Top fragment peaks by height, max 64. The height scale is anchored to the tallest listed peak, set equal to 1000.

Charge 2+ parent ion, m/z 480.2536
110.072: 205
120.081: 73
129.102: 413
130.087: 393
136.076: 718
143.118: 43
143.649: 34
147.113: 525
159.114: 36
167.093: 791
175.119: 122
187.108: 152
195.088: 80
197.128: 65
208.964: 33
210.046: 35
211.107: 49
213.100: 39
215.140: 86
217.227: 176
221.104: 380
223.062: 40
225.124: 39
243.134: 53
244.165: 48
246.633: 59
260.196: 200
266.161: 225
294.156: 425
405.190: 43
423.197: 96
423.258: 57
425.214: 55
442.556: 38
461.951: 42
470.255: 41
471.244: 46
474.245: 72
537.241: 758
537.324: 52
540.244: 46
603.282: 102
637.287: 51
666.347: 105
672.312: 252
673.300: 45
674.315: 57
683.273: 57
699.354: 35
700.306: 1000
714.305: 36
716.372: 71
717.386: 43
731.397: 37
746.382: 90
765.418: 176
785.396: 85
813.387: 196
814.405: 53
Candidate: H[Carbamidomethyl]VENYLK (65%); or [Carbamidomethyl]-HVENYLK (25%)
Positional isomers that this scan does not fully resolve.
Source protein: Delta(24)-sterol reductase (DHCR24, Q15392)
Residues: 307-313
Organism: Homo sapiens
Annotation under the best match:
- 110.072: imm(H)
- 129.102: y1-H2O
- 130.087: y1-NH3
- 136.076: imm(Y)
- 147.113: y1
- 167.093: a1
- 260.196: y2
- 266.161: a2
- 294.156: b2
- 405.190: b3-H2O
- 423.197: b3
- 423.258: y3
- 471.244: precursor-H2O++
- 537.241: b4
- 666.347: y5
- 672.312: a5
- 683.273: b5-NH3
- 700.306: b5
- 765.418: y6
- 785.396: a6
- 813.387: b6

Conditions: Organism(s): Homo sapiens. Cleavage enzyme: trypsin. The instrument in this experiment was Q Exactive; ions were fragmented by HCD.